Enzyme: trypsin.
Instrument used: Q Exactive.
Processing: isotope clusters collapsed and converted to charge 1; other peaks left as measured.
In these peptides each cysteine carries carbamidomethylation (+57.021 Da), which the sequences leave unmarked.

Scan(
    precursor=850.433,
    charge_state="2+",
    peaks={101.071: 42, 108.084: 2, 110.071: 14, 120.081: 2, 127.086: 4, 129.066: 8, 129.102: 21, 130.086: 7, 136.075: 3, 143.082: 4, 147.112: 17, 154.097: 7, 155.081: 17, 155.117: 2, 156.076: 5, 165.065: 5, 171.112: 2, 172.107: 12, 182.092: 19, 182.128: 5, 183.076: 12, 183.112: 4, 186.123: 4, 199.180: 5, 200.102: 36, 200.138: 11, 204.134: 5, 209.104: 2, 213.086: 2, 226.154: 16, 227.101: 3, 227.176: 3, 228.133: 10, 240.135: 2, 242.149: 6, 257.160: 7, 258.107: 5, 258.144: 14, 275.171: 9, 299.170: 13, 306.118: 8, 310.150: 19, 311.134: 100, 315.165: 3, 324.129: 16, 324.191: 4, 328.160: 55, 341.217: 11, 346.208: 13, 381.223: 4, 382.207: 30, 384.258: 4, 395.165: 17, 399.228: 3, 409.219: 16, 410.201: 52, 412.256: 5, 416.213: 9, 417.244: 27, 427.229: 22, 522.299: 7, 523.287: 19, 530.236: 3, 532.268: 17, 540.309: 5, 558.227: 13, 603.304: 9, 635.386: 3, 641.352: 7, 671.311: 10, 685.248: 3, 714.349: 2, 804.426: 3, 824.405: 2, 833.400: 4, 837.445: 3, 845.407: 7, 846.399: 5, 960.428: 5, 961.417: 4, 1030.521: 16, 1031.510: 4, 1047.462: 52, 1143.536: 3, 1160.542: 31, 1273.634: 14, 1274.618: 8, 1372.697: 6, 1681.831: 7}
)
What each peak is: y1 (147.11), y2 (275.17), y3 (346.21), y4 (417.24), y5 (532.27), y6 (603.30), y8 (845.41), y9 (960.43), y10 (1047.46), y11 (1160.54), y12 (1273.63), y13 (1372.70), b2 (200.10), b3 (328.16), b4 (427.23), b5 (540.31), y1-18 (129.10), y1-17 (130.09), y2-18 (257.16), y2-17 (258.14), y7-17 (714.35), y11-17 (1143.54), b2-18 (182.09), b2-17 (183.08), b3-18 (310.15), b3-17 (311.13), b4-18 (409.22), b4-17 (410.20), b5-18 (522.30), b5-17 (523.29), b6-18 (635.39), b8-18 (837.45), a1 (101.07), a2 (172.11), internal AA (143.08), internal LL-28 (199.18), internal QV-28 (200.14), internal LL (227.18), internal QV (228.13), internal ADA (258.11), internal AQV (299.17), internal QVL (341.22), internal AQVL (412.26)
Peptide: QAQVLLSDNQADAAQK
Confidence: 0.99
Mods: none | Chemical formula: C70H118N22O27 | Theoretical neutral mass: 1698.8537 Da | Explained intensity: 71%